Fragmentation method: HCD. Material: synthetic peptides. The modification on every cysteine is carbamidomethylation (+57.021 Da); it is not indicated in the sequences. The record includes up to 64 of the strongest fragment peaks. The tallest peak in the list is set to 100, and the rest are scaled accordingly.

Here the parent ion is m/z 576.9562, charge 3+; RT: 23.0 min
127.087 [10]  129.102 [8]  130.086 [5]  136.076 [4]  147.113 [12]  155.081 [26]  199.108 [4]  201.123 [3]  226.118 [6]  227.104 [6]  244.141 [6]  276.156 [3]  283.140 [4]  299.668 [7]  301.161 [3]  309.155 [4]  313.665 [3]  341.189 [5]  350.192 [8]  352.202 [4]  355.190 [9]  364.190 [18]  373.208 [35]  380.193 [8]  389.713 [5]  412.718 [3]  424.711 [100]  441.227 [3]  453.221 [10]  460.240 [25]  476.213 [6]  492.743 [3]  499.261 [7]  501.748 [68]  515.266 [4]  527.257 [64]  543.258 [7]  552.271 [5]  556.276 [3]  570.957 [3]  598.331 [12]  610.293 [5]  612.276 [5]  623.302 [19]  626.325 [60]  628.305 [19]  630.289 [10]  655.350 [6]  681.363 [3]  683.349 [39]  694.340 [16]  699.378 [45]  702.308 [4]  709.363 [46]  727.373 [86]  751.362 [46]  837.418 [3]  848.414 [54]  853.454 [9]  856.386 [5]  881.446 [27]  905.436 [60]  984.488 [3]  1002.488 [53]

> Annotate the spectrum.
| m/z | ion |
|---|---|
| 127.087 | GP-CO internal |
| 129.102 | y1-H2O |
| 130.086 | y1-NH3 |
| 136.076 | immonium Y |
| 147.113 | y1 |
| 155.081 | GP internal |
| 199.108 | TP internal |
| 201.123 | VT internal |
| 226.118 | PGA internal |
| 227.104 | PE internal |
| 244.141 | b2 |
| 276.156 | y2 |
| 283.140 | GPGA internal |
| 301.161 | b3 |
| 309.155 | PGPG internal |
| 313.665 | b6++ |
| 364.190 | b7++ |
| 373.208 | y3 |
| 380.193 | PGPGA internal |
| 412.718 | b8++ |
| 424.711 | y8++ |
| 441.227 | b9++ |
| 453.221 | y9++ |
| 460.240 | y4 |
| 476.213 | PGAYS internal |
| 492.743 | y10-H2O++ |
| 499.261 | a5 |
| 501.748 | y10++ |
| 527.257 | b5 |
| 543.258 | PGPGAY internal |
| 552.271 | y11++ |
| 570.957 | prec-H2O+++ |
| 598.331 | a6 |
| 623.302 | y5 |
| 626.325 | b6 |
| 694.340 | y6 |
| 699.378 | a7 |
| 709.363 | b7-H2O |
| 727.373 | b7 |
| 751.362 | y7 |
| 848.414 | y8 |
| 853.454 | a9 |
| 881.446 | b9 |
| 905.436 | y9 |
| 1002.488 | y10 |

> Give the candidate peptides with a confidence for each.
* SRGPEVTPGPGAYSPEK [99%]